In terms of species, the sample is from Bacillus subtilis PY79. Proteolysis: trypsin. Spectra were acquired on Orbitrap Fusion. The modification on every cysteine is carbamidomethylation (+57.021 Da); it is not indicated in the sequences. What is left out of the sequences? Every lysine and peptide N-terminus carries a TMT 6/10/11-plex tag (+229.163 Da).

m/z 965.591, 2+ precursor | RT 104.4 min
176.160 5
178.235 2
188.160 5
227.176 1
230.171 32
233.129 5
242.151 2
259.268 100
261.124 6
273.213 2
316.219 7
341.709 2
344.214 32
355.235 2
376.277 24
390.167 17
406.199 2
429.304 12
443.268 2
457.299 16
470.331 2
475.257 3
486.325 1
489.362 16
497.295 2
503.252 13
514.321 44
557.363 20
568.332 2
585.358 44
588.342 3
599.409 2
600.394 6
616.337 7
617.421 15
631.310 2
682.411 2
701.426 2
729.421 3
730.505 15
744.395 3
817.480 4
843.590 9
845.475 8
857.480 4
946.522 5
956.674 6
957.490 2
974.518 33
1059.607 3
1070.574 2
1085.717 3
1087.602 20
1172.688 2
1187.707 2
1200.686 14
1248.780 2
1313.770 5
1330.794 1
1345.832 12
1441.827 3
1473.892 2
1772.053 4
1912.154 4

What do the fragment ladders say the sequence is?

The uncharged mass of the precursor at m/z 965.591 (2+) is 1929.167 Da.

y ions in order from the C-terminus, measured from water plus a proton (19.018):
y1 376.277: +357.259 = K(+229.16)
y2 489.362: +113.085 = L/I
y3 617.421: +128.059 = Q
y4 730.505: +113.084 = L/I
y5 843.590: +113.085 = L/I
y6 956.674: +113.084 = L/I
y7 1085.717: +129.043 = E
y8 1248.780: +163.063 = Y
y9 1345.832: +97.052 = P
y ion 1473.892: +128.060 = maybe Q, or A + G; order not shown
Last y -> MH+ (whole peptide): 456.28 = maybe A + R, or L/I + N, or Q + V, after taking off the terminal +229.16; order not shown

With a proton (1.007) as the starting point, the b ladder from the N-terminus reads:
b1 344.214: +343.207 = N with the terminal +229.16
b2 457.299: +113.085 = L/I
b3 514.321: +57.022 = G
b4 585.358: +71.037 = A
b5 682.411: +97.053 = P
b6 845.475: +163.064 = Y
b7 974.518: +129.043 = E
b8 1087.602: +113.084 = L/I
b9 1200.686: +113.084 = L/I
b10 1313.770: +113.084 = L/I
b11 1441.827: +128.057 = Q
From the last b ion to the whole peptide (MH+ - H2O): 470.34 = maybe K(+229.16) + L/I; order not shown

The spectrum is assigned to NLGAPYELLLQIK, calculated mass 1929.170 Da. Telling L from I takes more than these masses.

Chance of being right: 0.99
Peak annotations: 376.277 (y1); 489.362 (y2); 617.421 (y3); 730.505 (y4); 843.590 (y5); 956.674 (y6); 1085.717 (y7); 1248.780 (y8); 1345.832 (y9); 1473.892 (y11); 344.214 (b1); 457.299 (b2); 514.321 (b3); 585.358 (b4); 682.411 (b5); 845.475 (b6); 974.518 (b7); 1087.602 (b8); 1200.686 (b9); 1313.770 (b10); 1441.827 (b11); 599.409 (y3-H2O); 600.394 (y3-NH3); 470.331 (y6-NH3^2); 497.295 (b3-NH3); 568.332 (b4-NH3); 957.490 (b7-NH3); 1070.574 (b8-NH3); 316.219 (a1); 429.304 (a2); 486.325 (a3); 557.363 (a4); 817.480 (a6); 946.522 (a7); 1059.607 (a8); 1172.688 (a9); 227.176 (int LL); 233.129 (int PY-CO); 242.151 (int LQ); 261.124 (int PY); 355.235 (int LLQ); 390.167 (int PYE); 406.199 (int YEL); 503.252 (int PYEL); 616.337 (int PYELL); 729.421 (int PYELLL); 230.171 (whole tag)